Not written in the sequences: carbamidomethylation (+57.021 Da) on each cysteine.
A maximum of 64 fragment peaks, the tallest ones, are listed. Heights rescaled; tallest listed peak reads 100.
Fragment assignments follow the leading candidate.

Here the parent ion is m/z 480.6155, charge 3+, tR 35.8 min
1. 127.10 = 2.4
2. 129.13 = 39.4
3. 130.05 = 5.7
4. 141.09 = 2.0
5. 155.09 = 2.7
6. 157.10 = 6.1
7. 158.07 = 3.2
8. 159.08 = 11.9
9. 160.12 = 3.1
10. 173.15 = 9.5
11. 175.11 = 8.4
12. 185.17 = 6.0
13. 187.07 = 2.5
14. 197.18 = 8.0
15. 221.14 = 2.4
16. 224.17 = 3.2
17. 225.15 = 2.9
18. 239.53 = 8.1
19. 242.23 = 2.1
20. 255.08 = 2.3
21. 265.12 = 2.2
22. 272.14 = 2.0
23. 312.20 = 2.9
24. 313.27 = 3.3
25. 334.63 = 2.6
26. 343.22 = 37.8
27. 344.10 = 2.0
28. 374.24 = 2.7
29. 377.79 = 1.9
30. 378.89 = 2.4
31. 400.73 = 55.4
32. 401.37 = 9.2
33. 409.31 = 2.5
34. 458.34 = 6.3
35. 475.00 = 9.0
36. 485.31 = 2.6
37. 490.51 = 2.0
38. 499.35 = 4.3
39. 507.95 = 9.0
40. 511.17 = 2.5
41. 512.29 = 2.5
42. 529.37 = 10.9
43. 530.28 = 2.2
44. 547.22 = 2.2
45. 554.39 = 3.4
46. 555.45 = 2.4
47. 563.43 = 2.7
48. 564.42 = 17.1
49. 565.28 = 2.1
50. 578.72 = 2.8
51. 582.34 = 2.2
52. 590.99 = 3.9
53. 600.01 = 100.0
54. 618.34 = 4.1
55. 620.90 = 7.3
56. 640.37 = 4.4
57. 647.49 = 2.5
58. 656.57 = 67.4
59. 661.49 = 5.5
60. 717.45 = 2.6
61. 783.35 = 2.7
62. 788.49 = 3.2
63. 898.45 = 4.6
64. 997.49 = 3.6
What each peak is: 175.11 is y1+; 529.37 is y5+; 343.22 is y6++; 400.73 is y7++; 458.34 is y8++; 507.95 is y9++; 564.42 is y10++; 600.01 is y11++; 656.57 is y12++; 242.23 is b2+; 313.27 is b3+; 640.37 is b6+; 224.17 is b2-H2O+; 409.31 is b4-NH3+; 475.00 is parent-H2O+++; 530.28 is y5+ 13C
Assignment: KLALVDDRPGVTR, 0.99
Modifications: none | Chemical formula: C62H110N20O19 | Calculated monoisotopic mass: 1438.8256 Da | Error: -0.7 ppm | Protein: GTPase Der (der, A0A7Y7QU53) | Protein positions: 28-40 | Neutral mass: 1438.825 Da | Order taken from the database: P9-T12

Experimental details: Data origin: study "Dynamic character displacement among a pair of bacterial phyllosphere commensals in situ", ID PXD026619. Species listed for the study: Rhizobium sp. Leaf68 and Sphingomonas sp. Leaf257. The proteins had been digested by trypsin. Acquired on Orbitrap Fusion with HCD. Fragment m/z values are accurate only to about 0.5.